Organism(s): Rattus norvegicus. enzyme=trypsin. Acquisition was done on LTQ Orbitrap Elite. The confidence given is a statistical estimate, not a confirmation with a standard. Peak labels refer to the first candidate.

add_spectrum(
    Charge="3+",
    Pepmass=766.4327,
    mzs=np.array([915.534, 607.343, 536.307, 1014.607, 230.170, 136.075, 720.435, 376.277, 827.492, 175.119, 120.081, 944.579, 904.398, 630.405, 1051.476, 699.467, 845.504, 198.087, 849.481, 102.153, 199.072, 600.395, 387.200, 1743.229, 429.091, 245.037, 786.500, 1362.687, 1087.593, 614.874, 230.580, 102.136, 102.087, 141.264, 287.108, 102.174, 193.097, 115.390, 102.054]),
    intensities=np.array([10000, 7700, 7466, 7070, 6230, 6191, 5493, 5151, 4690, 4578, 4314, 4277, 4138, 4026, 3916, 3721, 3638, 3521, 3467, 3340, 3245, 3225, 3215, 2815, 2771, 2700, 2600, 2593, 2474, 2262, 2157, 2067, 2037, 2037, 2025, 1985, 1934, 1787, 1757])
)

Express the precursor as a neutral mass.
2296.276 Da, i.e. (m/z − 1.00728) × 3.

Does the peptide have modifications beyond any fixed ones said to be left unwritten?
Yes, namely a TMT 6/10/11-plex tag on the N-terminus, carbamidomethylation on C16 and a TMT 6/10/11-plex tag on K17.

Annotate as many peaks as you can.
376.277 (y1), 536.307 (y2), 607.343 (y3), 720.435 (y4), 849.481 (y5), 600.395 (b4), 699.467 (b5), 786.500 (b6), 915.534 (b7), 1014.607 (b8), 102.054 (imm E), 136.075 (imm Y), 230.170 (cleaved tag)

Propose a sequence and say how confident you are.
1. [+229.1629]-IGLSVSEVITGYEIAC[+57.0215]K[+229.1629] [0.99]

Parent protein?
T-complex protein 1 subunit theta (Cct8, D4ACB8), residues 121 to 137.

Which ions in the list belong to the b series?
b4, b5, b6, b7 and b8.

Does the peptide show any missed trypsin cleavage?
Missed cleavages: none.

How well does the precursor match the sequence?
Referenced to the computed m/z of 766.4324, the error is +0.4 ppm.